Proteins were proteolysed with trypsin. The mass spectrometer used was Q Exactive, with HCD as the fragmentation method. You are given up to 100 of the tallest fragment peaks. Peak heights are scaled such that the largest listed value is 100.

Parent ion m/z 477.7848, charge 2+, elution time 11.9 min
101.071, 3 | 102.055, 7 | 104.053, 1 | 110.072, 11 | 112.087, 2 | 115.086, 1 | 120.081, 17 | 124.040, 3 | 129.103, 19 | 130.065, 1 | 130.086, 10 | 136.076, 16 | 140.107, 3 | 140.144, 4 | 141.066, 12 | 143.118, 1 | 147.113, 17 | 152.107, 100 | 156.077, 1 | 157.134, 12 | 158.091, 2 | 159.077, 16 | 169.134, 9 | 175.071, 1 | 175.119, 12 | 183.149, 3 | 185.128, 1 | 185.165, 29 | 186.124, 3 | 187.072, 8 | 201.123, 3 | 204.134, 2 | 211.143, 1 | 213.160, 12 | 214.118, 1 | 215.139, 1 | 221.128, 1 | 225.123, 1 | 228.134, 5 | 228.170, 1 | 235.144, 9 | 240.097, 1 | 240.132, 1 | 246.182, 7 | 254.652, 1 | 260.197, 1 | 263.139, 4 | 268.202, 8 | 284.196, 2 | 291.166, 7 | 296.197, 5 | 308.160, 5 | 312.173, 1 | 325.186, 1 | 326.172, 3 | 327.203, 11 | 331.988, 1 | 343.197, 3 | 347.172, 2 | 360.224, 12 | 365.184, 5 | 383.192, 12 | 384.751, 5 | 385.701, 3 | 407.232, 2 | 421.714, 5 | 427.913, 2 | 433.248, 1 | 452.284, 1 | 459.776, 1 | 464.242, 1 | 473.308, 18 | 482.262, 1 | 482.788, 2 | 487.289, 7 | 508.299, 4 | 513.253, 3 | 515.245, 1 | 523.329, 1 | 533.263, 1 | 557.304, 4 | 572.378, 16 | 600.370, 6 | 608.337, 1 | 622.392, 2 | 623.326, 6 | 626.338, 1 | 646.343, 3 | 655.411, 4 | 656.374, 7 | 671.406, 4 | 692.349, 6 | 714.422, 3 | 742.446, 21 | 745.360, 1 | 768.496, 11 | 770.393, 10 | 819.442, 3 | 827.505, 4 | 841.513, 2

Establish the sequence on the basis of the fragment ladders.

Neutral mass 953.555 Da (precursor m/z 477.7848, 2+).

y ions in order from the C-terminus, measured from water plus a proton (19.018):
y1 147.113: +128.095 = K
y2 246.182: +99.069 = V
y3 360.224: +114.042 = N
y4 473.308: +113.084 = L/I
y5 572.378: +99.070 = V
y 768.496: +196.118 = a gap that could be P + V
Remaining mass between the last y ion and MH+: 186.07 = a gap that could be W, or A + D, or E + G

The b series is read from the N-terminus and starts from a proton (1.007):
b 187.072: +186.065 = a gap that could be W, or A + D, or E + G
b 383.192: +196.120 = a gap that could be P + V
b 482.262: +99.070 = V

Together the steps give <186.065><196.120>VLNVK, with each open stretch written as its mass. Leu and Ile weigh the same, so both are written L.

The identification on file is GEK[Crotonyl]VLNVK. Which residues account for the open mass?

GE weighs 186.064, for the gap of 186.065.
K[Crotonyl] weighs 196.121, for the gap of 196.120.
Peptide mass: 953.555 Da (calculated).

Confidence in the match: firm, 99%
Ions assigned: {"y1-H2O+": 129.103, "y4+": 473.308, "y1+": 147.113, "y5+": 572.378, "a2+": 159.077, "y3+": 360.224, "b3+": 383.192, "y6+": 768.496, "int. VLN": 327.203, "y1-NH3+": 130.086, "b2+": 187.072, "imm. E": 102.055, "y2+": 246.182, "b3-H2O+": 365.184, "y6++": 384.751, "y3-NH3+": 343.197, "y2-H2O+": 228.170, "b4+": 482.262}